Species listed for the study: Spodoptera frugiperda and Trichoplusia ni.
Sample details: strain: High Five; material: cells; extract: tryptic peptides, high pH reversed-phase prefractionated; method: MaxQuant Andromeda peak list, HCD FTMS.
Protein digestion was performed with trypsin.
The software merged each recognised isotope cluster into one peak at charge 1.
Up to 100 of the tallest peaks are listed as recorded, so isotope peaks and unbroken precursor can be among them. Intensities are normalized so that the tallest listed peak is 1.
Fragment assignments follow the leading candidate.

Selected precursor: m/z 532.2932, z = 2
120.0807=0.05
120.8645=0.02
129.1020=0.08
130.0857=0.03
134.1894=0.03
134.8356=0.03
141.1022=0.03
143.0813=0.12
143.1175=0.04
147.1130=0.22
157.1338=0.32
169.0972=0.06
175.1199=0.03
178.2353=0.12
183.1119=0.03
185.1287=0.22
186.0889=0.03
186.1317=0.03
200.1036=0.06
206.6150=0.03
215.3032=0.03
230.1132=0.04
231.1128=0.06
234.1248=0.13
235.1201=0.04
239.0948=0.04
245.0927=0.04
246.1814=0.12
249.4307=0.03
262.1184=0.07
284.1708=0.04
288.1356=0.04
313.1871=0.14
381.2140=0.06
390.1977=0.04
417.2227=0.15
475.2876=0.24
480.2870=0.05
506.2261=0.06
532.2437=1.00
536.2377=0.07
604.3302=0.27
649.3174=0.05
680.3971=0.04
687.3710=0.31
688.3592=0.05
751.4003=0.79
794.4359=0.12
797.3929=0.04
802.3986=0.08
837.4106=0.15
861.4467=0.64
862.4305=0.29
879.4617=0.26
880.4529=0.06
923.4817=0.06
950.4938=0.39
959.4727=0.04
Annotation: 147.1130 = y1, 246.1814 = y2, 475.2876 = y4, 604.3302 = y5, 751.4003 = y6, 879.4617 = y7, 950.4938 = y8, 185.1287 = b2, 313.1871 = b3, 129.1020 = y1-H2O, 130.0857 = y1-NH3, 861.4467 = y7-H2O, 862.4305 = y7-NH3, 157.1338 = a2, 200.1036 = int. AQ, 230.1132 = int. TQ, 506.2261 = int. QFET, 120.0807 = immonium F, 186.1317 = b2+i
Proposed peptides:
  LAQFETQVK (0.99)
Modifications: none; Theoretical neutral mass: 1062.5710 Da; Error: +0.8 ppm; Matched intensity: 55%; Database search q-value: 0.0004; From protein: Sorting nexin-16 (LOC113508993, A0A7E5X5J3); Position in protein: 247-255; Neutral mass: 1062.572 Da; Order not shown by the fragments: T6-Q7